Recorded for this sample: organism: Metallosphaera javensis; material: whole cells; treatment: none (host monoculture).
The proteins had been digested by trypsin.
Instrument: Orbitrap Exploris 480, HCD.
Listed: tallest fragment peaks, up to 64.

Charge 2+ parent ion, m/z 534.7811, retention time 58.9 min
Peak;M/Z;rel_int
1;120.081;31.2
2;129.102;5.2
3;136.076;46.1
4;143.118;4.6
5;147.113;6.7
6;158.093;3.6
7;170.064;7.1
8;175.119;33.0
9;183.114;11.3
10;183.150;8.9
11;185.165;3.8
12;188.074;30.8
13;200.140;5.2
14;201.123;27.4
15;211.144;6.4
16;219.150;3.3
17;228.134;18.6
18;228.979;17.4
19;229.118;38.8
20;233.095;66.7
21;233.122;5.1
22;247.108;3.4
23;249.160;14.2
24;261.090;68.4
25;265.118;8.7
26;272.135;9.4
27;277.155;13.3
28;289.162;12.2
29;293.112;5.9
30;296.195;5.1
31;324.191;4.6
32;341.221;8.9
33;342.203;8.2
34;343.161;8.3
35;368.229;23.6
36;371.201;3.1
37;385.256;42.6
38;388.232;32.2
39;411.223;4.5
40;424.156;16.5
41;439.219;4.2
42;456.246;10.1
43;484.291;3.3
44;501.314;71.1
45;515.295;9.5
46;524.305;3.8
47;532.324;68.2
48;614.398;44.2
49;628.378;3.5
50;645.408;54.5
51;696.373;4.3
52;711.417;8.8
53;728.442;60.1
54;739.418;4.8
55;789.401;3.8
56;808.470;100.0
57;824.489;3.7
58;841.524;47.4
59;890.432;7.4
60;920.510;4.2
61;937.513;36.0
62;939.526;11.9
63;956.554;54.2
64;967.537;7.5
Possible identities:
1) MEYLFPIR	confident, 99%
Mods: none; Molecular formula: C51H77N11O12S; Calculated mass: 1067.5474 Da; Precursor error: +0.2 ppm; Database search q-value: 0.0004; Observed mass: 1067.548 Da; Residues the ladder does not order: P6-I7
Fragment matches: 808.470 -> y(6), 261.090 -> b(2), 532.324 -> y(4), 233.095 -> a(2), 645.408 -> y(5), 136.076 -> Y immonium, 385.256 -> y(3), 937.513 -> y(7), 175.119 -> y(1), 120.081 -> F immonium, 368.229 -> y(3)-NH3, 424.156 -> b(3), 249.160 -> internal YL-CO, 277.155 -> internal YL, 515.295 -> y(4)-NH3, 183.150 -> internal PI-CO, 265.118 -> internal EY-CO, 211.144 -> internal PI, 293.112 -> internal EY, 158.093 -> y(1)-NH3, 628.378 -> y(5)-NH3